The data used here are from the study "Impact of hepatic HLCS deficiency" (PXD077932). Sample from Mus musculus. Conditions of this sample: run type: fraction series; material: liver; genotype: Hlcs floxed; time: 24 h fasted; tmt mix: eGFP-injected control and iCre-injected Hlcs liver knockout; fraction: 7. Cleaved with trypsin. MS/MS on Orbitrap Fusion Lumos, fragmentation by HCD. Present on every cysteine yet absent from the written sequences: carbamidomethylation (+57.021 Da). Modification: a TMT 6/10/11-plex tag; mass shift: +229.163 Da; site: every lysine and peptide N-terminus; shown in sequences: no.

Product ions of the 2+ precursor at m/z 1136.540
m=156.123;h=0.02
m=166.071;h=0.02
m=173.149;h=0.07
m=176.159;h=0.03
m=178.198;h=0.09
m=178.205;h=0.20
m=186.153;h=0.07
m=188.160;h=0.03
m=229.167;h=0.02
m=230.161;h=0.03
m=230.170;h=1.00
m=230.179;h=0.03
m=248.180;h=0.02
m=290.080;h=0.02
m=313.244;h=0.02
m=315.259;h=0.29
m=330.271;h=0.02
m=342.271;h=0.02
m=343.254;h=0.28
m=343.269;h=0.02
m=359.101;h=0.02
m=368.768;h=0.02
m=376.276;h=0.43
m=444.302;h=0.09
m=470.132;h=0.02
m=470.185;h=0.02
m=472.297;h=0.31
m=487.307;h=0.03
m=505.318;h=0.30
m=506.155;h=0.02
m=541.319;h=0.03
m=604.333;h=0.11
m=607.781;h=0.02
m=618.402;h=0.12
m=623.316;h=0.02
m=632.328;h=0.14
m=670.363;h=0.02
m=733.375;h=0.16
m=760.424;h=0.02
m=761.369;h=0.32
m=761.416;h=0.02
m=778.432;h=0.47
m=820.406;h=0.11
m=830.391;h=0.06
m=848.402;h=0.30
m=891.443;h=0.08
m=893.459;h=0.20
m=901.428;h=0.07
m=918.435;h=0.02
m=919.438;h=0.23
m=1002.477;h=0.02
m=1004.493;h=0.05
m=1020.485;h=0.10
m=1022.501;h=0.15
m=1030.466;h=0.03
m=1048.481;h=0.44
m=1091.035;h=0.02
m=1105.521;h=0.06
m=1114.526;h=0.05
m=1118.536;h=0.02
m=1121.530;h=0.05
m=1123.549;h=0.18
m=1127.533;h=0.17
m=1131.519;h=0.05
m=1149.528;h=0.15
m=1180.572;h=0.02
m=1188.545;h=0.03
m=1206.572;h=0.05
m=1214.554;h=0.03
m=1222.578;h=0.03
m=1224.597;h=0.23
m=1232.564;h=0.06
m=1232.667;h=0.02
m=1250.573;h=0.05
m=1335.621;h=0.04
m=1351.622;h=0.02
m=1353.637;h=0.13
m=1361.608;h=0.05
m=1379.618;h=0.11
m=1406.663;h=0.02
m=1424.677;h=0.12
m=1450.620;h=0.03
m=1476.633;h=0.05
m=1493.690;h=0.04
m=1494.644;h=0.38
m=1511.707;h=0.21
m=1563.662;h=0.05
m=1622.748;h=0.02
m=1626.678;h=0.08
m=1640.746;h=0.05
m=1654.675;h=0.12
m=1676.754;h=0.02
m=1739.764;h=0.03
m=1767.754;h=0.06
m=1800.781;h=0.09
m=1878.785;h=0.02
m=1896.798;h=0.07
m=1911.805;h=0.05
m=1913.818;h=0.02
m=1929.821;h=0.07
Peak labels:
  230.170 tag ion
  290.080 int. EC
  315.259 a1
  343.254 b1
  376.276 y1
  444.302 a2
  472.297 b2
  487.307 y2-H2O
  505.318 y2
  506.155 int. ECES
  604.333 a3
  618.402 y3
  632.328 b3
  733.375 a4
  760.424 y4-H2O
  761.369 b4
  778.432 y4
  820.406 a5
  830.391 b5-H2O
  848.402 b5
  891.443 a6
  893.459 y5
  901.428 b6-H2O
  919.438 b6
  1004.493 y6-H2O
  1020.485 a7
  1022.501 y6
  1030.466 b7-H2O
  1048.481 b7
  1121.530 a8
  1123.549 y7
  1127.533 parent-H2O^2
  1131.519 b8-H2O
  1149.528 b8
  1222.578 a9
  1224.597 y8
  1232.564 b9-H2O
  1250.573 b9
  1335.621 y9-H2O
  1351.622 a10
  1353.637 y9
  1361.608 b10-H2O
  1379.618 b10
  1406.663 y10-H2O
  1424.677 y10
  1476.633 b11-H2O
  1493.690 y11-H2O
  1494.644 b11
  1511.707 y11
  1622.748 y12-H2O
  1626.678 a12
  1640.746 y12
  1654.675 b12
  1739.764 a13
  1767.754 b13
  1800.781 y13
  1878.785 b14-H2O
  1896.798 b14
  1911.805 y14-H2O
  1929.821 y14
Likeliest peptide: IECESAETTEDCIEK - 99%
Modifications: only the fixed ones; Share of listed intensity explained: 87%; Cleavages seen: 14 of 14; Order taken from the database: none